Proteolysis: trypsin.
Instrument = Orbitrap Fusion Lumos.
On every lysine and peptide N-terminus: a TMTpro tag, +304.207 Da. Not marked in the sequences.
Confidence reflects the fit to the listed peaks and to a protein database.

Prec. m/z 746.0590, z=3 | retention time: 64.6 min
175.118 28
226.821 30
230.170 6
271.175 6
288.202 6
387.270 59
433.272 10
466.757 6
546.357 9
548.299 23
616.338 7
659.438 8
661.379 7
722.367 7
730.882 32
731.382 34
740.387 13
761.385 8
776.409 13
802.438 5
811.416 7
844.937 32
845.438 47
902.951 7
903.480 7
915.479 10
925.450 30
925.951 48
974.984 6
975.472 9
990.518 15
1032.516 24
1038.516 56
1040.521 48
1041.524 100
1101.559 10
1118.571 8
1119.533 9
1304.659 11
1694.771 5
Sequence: QDIDRWQSTSVNDVLR
How sure: firm, 99%
PTMs: only the fixed ones
Elemental formula: C89[13C]7H155N27[15N]2O32
Theoretical neutral mass: 2235.1568 Da
Error: -0.7 ppm
Neutral mass: 2235.155 Da
Order not fixed by the main ion series: W6-Q7, N12-D13
Interpreted peaks: 175.118 [y1] | 271.175 [y2-NH3] | 288.202 [y2] | 387.270 [y3] | 433.272 [b1] | 466.757 [b5++] | 548.299 [b2] | 616.338 [y5] | 661.379 [b3] | 722.367 [y12-NH3++] | 730.882 [y12++] | 731.382 [y12++ iso1] | 740.387 [precursor-NH3+++] | 761.385 [b10++] | 776.409 [b4] | 802.438 [y7] | 844.937 [y14++] | 845.438 [y14++ iso1] | 903.480 [y8] | 915.479 [b5-NH3] | 925.450 [b13++] | 925.951 [b13++ iso1] | 974.984 [b14++] | 990.518 [y9] | 1101.559 [b6-NH3] | 1304.659 [y11]